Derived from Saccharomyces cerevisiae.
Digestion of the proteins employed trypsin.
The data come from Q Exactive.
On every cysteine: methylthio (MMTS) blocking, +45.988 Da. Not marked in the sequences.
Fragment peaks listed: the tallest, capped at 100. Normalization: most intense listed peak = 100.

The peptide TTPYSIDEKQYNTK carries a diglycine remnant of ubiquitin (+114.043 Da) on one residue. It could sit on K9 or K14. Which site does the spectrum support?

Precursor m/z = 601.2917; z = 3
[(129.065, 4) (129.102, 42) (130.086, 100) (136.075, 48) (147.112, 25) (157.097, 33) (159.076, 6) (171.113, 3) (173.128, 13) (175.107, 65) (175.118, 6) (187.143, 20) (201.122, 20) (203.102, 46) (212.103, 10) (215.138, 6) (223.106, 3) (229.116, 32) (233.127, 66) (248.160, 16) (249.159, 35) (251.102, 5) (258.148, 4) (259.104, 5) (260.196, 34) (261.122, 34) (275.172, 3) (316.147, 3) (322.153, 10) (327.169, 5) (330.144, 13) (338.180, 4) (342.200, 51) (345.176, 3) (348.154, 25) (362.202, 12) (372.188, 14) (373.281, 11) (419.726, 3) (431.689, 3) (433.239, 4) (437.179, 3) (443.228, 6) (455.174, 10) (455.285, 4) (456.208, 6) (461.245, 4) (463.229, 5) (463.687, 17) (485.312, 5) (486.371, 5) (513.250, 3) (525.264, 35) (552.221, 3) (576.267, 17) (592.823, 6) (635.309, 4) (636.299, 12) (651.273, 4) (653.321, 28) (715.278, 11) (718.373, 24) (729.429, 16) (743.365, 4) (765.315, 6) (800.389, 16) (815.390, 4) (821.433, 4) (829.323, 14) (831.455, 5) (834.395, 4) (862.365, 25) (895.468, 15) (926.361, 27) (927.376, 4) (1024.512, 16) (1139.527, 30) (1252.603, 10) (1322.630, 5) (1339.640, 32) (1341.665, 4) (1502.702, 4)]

The modification sits at K9, so the peptide is TTPYSIDEK(+114.04)QYNTK. A fit to y1 at 147.112, y4 at 525.264 and y5 at 653.321 is obtained with K9 and not with K14.

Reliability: 90%
Peaks accounted for: 130.086 is y1-NH3; 233.127 is internal-PY-CO; 175.107 is a2; 136.075 is imm Y; 203.102 is b2; 129.102 is y1-H2O; 525.264 is y4; 261.122 is internal-PY; 1339.640 is y10; 229.116 is internal-ID; 1139.527 is y8; 653.321 is y5; 147.112 is y1; 348.154 is internal-PYS; 201.122 is internal-SI; 576.267 is internal-PYSID; 800.389 is y12++; 1024.512 is y7; 248.160 is y2; 895.468 is y6; 372.188 is internal-EK(+114.04); 173.128 is internal-SI-CO; 330.144 is internal-PYS-H2O; 362.202 is y3; 636.299 is y5-NH3; 1252.603 is y9; 251.102 is internal-YS; 1322.630 is y10-NH3; 327.169 is y5++; 1502.702 is y11; 635.309 is y5-H2O; 223.106 is internal-YS-CO; 345.176 is y3-NH3; 316.147 is internal-SID